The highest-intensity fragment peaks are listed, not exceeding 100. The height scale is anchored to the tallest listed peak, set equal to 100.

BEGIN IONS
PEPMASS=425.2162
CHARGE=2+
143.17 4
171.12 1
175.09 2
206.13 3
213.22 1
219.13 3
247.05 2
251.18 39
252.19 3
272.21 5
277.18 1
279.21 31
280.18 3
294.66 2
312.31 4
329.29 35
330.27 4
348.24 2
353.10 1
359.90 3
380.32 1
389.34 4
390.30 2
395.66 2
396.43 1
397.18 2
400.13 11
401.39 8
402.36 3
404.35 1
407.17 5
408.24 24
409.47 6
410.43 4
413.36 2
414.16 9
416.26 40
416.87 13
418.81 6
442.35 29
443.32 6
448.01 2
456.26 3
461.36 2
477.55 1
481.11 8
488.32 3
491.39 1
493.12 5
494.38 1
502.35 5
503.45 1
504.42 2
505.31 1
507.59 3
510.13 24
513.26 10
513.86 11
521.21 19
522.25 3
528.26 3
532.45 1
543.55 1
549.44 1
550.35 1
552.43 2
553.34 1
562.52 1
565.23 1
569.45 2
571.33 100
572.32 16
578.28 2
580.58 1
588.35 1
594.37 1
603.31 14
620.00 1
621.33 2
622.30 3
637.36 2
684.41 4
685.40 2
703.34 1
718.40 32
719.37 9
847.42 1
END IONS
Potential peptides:
1) MFELGPR, 0.99
Modified residues: none; Chemical formula: C38H60N10O10S; Precursor mass error: -4.2 ppm; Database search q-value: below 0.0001; Observed mass: 848.418 Da; Order not shown by the fragments: P6-R7
Ion assignments: 251.18 a2+, 272.21 y2+, 279.21 b2+, 312.31 y3-NH3+, 329.29 y3+, 408.24 b3+, 416.26 parent-H2O++, 442.35 y4+, 443.32 y4+ iso1, 521.21 b4+, 522.25 b4+ iso1, 571.33 y5+, 572.32 y5+ iso1, 578.28 b5+, 718.40 y6+, 719.37 y6+ iso1

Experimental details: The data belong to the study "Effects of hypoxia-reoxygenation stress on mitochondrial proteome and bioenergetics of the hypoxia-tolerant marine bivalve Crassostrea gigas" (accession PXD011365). Species: Magallana gigas. Conditions of this sample: material: gill mitochondria; extract: phosphoprotein-enriched mitochondrial proteins. Proteins were digested with trypsin. The fragment scans are low resolution (about ±0.5 m/z).